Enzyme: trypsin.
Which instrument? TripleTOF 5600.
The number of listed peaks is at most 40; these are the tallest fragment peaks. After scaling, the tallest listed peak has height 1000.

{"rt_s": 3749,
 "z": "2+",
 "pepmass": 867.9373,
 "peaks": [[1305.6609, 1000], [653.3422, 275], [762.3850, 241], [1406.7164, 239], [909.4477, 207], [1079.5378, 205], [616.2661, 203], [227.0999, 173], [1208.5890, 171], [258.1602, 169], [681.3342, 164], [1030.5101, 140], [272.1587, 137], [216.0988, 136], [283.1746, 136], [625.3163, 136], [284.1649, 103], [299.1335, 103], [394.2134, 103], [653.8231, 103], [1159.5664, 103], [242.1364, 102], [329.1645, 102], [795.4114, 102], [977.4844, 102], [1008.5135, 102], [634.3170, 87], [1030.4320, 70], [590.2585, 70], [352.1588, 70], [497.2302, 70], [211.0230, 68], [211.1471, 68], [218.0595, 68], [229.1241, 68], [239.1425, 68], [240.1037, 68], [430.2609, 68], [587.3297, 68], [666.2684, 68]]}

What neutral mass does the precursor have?
Taking the proton mass 1.00728 off the m/z and then multiplying by 2 gives 1733.860 Da.

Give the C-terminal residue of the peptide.
Lysine, K.

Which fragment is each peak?
216.0988: b3, 272.1587: internal GTL, 625.3163: y5, 681.3342: internal PEAVFH, 762.3850: y6, 909.4477: y7, 1008.5135: y8, 1079.5378: y9, 1208.5890: y10, 1305.6609: y11, 1406.7164: y12

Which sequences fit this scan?
GGTLTPEAVFHSYVEK
Match confidence: 99%
Other candidates: none

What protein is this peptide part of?
Fatty-acid amide hydrolase 1 (LOC110524068, A0A8K9WQ68), residues 103 to 118; it is shared, with other genes numbering 1.

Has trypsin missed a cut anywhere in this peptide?
Zero missed sites.

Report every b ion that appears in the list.
b3.